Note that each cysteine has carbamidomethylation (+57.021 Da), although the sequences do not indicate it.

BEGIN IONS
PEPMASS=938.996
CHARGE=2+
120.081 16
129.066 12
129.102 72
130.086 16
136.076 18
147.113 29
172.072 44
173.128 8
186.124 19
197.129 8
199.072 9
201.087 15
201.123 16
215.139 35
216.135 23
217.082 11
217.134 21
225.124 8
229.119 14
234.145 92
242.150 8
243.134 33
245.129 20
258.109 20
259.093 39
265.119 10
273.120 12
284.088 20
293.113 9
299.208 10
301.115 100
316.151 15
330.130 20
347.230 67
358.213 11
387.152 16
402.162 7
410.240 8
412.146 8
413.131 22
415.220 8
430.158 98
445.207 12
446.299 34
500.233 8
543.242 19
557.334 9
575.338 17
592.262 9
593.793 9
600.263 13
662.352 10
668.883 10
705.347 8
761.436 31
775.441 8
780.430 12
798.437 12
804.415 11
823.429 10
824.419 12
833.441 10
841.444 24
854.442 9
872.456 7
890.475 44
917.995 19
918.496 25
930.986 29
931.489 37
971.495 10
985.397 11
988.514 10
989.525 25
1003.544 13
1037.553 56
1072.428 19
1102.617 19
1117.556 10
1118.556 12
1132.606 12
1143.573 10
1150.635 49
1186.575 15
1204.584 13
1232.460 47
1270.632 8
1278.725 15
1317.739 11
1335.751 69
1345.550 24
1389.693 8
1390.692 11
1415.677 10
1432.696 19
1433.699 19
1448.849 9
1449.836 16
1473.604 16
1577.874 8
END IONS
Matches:
1) [Acetyl]-GAEELGKLFESVEVLSK, 0.99
PTMs: acetylation on the N-terminus
Calculated monoisotopic mass: 1875.9830 Da
Cleavages seen: 13 of 16
Neutral mass: 1875.977 Da
Order not fixed by the main ion series: G1-E3, S11-V12
Fragment assignments: imm F = 120.08; y1-H2O = 129.10; y1-NH3 = 130.09; y1 = 147.11; y2-H2O = 216.14; y2 = 234.15; int LGK = 299.21; int ESV = 316.15; int AEE = 330.13; y3 = 347.23; int SVEV = 415.22; y4 = 446.30; y5-H2O = 557.33; y5 = 575.34; b11-NH3(2+) = 593.79; y7 = 761.44; y14-H2O(2+) = 780.43; b8-NH3 = 823.43; y8-H2O = 872.46; y8 = 890.48; y9 = 1037.55; y10-H2O = 1132.61; y10 = 1150.64; b11-NH3 = 1186.58; y11 = 1278.73; y12-H2O = 1317.74; y12 = 1335.75; y13 = 1448.85; y14 = 1577.87

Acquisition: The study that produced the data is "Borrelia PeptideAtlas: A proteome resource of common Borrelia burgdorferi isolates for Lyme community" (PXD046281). Sampled organism(s): Borreliella burgdorferi. Recorded for this sample: run type: fraction series; strain: B31-5A4; extract: total proteome, high pH reversed-phase fractionation; fraction: fraction 5.